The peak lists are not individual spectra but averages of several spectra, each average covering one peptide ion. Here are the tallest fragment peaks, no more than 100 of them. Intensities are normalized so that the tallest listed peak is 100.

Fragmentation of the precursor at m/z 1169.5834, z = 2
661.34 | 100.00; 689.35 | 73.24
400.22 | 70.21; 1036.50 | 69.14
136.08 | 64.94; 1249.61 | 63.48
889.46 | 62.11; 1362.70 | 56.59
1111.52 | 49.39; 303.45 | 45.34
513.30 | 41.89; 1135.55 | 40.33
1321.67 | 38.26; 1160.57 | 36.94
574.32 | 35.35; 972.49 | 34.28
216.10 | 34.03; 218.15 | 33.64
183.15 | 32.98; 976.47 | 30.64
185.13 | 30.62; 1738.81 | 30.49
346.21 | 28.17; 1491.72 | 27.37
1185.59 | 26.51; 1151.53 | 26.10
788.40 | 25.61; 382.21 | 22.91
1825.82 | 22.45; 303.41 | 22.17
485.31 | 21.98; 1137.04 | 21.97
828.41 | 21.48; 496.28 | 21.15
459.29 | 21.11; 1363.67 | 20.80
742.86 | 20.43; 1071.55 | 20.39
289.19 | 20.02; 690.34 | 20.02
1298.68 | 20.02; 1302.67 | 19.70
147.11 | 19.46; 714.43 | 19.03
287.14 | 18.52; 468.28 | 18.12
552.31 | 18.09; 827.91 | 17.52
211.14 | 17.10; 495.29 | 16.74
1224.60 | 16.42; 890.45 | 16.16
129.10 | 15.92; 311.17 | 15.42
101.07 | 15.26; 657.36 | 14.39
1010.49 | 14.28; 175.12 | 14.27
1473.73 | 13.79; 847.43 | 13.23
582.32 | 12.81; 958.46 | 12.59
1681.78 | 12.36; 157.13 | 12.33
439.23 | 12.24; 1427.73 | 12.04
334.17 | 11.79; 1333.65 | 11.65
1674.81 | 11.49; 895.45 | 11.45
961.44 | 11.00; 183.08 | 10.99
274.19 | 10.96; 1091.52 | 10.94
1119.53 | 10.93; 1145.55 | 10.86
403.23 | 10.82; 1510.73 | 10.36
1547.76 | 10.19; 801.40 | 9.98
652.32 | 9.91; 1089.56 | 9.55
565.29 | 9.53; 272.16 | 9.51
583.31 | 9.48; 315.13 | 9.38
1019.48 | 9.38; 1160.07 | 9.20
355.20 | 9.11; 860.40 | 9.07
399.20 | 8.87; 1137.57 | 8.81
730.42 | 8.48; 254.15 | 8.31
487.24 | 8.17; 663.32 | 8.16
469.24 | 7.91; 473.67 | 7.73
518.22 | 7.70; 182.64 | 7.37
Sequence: LASQLSGW(kyn)ELNVM(ox)TVDDLQAK
Reliability: 99%
Modified residues: oxidation to kynurenine on W8 and oxidation on M13
Intensity explained: 57%
Bond coverage: 19 of 20
From protein: Transcription termination/antitermination protein NusA (nusA, P0AFF6)
Position in protein: 327-347
Species: Escherichia coli
Peak labels:
689.35 y6
400.22 b4
1036.50 y9
1249.61 y11
889.46 y8
1362.70 y12
513.30 b5
1135.55 y10
1160.57 precursor-H2O++
574.32 y5
972.49 y9-CH4SO
216.10 internal SQ
218.15 y2
976.47 b9
185.13 b2
1738.81 y15
346.21 y3
1491.72 y13
1185.59 b11-H2O
788.40 y7
382.21 b4-H2O
485.31 a5
496.28 b5-NH3
459.29 y4
1071.55 b10-H2O
690.34 y6 iso1
1298.68 y12-CH4SO
1302.67 b12
147.11 y1
287.14 internal ASQ
495.29 b5-H2O
129.10 y1-H2O
101.07 Q immonium
657.36 b7
1473.73 y13-H2O
847.43 b8
582.32 b6-H2O
958.46 b9-H2O
1681.78 y14
157.13 a2
1427.73 y13-CH4SO
1674.81 y15-CH4SO
1089.56 b10
272.16 b3
583.31 b6-NH3
1019.48 y9-NH3
1137.57 precursor-CH4SO++
254.15 b3-H2O

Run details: Taxon: Escherichia coli. Peptides were fragmented with HCD.